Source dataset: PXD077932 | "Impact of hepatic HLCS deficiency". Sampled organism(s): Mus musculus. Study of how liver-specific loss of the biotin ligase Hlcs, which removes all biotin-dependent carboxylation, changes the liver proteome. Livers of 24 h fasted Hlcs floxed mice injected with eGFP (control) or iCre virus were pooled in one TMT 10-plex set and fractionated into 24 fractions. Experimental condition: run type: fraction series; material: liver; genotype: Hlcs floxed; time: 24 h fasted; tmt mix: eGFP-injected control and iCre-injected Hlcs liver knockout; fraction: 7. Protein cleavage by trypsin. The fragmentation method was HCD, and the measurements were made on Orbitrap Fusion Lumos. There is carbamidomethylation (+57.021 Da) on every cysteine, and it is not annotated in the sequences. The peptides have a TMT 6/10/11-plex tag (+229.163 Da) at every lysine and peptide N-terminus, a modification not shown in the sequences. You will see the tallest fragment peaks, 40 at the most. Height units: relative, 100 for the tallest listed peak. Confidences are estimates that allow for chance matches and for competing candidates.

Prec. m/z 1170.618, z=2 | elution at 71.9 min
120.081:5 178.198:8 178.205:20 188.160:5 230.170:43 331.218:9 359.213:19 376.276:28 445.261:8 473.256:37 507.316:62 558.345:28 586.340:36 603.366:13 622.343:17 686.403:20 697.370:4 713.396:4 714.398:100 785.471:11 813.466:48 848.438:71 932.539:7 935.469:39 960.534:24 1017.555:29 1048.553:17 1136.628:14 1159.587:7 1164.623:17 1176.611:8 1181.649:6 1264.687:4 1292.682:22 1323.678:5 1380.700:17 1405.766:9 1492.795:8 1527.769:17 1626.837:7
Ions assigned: 376.276 is y1, 507.316 is y2, 622.343 is y3, 848.438 is y5, 935.469 is y6, 1048.553 is y7, 1176.611 is y8, 1323.678 is y9, 1380.700 is y10, 1527.769 is y11, 1626.837 is y12, 359.213 is b1, 473.256 is b2, 586.340 is b3, 714.398 is b4, 813.466 is b5, 960.534 is b6, 1017.555 is b7, 1164.623 is b8, 1292.682 is b9, 1405.766 is b10, 1492.795 is b11, 1159.587 is y8-NH3, 697.370 is b4-NH3, 331.218 is a1, 445.261 is a2, 558.345 is a3, 686.403 is a4, 785.471 is a5, 932.539 is a6, 1136.628 is a8, 1264.687 is a9, 120.081 is F immonium, 230.170 is tag ion
Peptide call: ENLQVFGFQLSPEDMK
Est. probability: 99%
Formula: C100[13C]8H168N22[15N]2O31S
Monoisotopic mass: 2339.2237 Da
Matched intensity: 93%
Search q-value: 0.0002
From protein: Aldo-keto reductase family 1 member C13 (Akr1c13, Q8VC28)
Order not shown by the fragments: P12-E13